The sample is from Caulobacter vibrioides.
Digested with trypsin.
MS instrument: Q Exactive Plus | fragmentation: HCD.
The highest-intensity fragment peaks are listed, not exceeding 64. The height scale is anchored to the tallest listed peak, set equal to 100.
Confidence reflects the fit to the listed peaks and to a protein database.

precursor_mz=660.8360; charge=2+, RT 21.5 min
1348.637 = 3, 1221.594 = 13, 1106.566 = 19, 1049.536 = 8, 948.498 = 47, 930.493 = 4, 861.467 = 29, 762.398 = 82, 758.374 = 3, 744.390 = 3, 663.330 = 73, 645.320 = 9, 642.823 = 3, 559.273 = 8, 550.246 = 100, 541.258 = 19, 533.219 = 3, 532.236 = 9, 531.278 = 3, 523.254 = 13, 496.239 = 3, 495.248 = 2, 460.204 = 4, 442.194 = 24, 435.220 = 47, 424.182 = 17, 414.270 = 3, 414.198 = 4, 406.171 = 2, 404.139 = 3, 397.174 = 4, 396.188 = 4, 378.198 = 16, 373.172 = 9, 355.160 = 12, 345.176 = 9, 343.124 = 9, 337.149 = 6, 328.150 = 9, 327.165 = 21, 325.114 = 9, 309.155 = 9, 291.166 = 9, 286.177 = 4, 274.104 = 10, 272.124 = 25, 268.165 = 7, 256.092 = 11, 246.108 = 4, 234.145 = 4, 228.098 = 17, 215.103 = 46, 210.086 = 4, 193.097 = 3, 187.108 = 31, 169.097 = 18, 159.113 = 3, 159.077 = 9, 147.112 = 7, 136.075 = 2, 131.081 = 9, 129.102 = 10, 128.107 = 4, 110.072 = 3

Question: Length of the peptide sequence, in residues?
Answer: Its length is 14 residues.

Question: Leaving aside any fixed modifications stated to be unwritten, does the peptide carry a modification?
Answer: Yes, modified as follows: deamidation on N9.

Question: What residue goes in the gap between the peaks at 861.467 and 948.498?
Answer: The gap equals 87.031 and corresponds to serine (S), which has a residue mass of 87.032.

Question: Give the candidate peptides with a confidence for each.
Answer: VDGTSVVLN(deam)GSGSK
Est. probability: 99%

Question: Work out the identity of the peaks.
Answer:
ion	m/z
y1	147.112
y2	234.145
y3	291.166
y4	378.198
y5	435.220
y6	550.246
y7	663.330
y8	762.398
y9	861.467
y10	948.498
y12	1106.566
y13	1221.594
b2	215.103
b3	272.124
b4	373.172
b5	460.204
b6	559.273
y1-H2O	129.102
y6-H2O	532.236
y6-NH3	533.219
y7-H2O	645.320
y8-H2O	744.390
y10-H2O	930.493
b4-H2O	355.160
b5-H2O	442.194
b6-H2O	541.258
a2	187.108
a4	345.176
a6	531.278
internal-GT-CO	131.081
internal-GT	159.077
internal-GTS-H2O	228.098
internal-GTS	246.108
internal-DGT-H2O	256.092
internal-SVV-H2O	268.165
internal-DGT	274.104
internal-SVV	286.177

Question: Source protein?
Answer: Sialic acid-specific 9-O-acetylesterase (CCNA_03151, A0A0H3CCH7), residues 594 to 607.

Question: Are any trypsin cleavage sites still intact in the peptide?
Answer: No missed sites.

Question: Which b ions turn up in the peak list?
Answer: b2, b3, b4, b5 and b6.

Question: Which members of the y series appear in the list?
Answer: y1, y2, y3, y4, y5, y6, y7, y8, y9, y10, y12 and y13.